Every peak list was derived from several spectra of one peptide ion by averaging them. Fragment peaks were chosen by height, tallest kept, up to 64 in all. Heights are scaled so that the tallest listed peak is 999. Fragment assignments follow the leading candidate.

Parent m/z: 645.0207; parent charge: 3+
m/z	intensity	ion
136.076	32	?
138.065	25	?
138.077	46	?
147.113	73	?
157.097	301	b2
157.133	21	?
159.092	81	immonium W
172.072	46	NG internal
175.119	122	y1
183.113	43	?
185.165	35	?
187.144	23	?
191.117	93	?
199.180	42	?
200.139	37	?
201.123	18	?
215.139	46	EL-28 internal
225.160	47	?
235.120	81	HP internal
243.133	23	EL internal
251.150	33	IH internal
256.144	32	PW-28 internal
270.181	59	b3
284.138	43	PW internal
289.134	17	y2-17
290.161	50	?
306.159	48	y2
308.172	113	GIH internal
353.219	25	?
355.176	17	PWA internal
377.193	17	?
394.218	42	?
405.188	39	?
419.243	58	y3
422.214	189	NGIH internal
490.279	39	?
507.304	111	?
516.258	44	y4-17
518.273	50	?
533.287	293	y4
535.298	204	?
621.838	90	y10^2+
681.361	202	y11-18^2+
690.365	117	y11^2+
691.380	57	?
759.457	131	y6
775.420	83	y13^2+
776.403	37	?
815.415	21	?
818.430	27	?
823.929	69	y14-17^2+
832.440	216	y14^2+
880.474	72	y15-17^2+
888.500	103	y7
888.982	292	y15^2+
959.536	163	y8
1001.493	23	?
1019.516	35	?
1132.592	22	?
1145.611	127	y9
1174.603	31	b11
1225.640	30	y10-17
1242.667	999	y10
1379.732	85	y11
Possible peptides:
1. GVLNGIHPWAELINLMR	99%
Modified residues: none; Share of listed intensity explained: 77%; Bonds covered: 13 of 16; From protein: Hydrogenase-1 operon protein HyaE (hyaE, P19931); Residues: 105-121

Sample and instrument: This sample is of Escherichia coli origin. Ion dissociation was performed by HCD.